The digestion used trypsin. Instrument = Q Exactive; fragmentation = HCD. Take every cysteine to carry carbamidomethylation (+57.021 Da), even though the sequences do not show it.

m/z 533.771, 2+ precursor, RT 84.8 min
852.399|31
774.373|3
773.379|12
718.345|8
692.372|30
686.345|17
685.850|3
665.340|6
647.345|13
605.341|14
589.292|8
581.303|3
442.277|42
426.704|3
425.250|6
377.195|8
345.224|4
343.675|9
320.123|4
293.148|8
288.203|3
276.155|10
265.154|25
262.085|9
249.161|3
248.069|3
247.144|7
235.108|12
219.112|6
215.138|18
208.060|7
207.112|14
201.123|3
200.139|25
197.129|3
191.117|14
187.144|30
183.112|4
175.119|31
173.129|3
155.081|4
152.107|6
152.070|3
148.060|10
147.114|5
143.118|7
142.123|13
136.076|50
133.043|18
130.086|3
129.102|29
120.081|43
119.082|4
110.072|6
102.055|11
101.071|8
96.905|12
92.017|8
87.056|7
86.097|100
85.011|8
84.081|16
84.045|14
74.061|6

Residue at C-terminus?
Arginine [R].

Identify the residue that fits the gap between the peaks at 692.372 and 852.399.
Observed 160.027, residue mass 160.031, matched to cysteine (C) with carbamidomethylation.

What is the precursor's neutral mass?
1065.527 Da, calculated as (m/z − 1.00728) × 2.

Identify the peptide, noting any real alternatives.
LTCSYPGIR
Confidence: firm, 99%
Other candidates: none

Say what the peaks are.
86.097 Imm-L/I | 136.076 Imm-Y | 442.277 y4 | 175.119 y1 | 852.399 y7 | 692.372 y6 | 187.144 a2 | 215.138 b2 | 133.043 Imm-C(cam) | 605.341 y5 | 262.085 internal TC | 425.250 y4-NH3 | 74.061 Imm-T | 345.224 y3 | 155.081 internal PG | 426.704 y7 2+ | 197.129 b2-H2O | 248.069 internal CS | 288.203 y2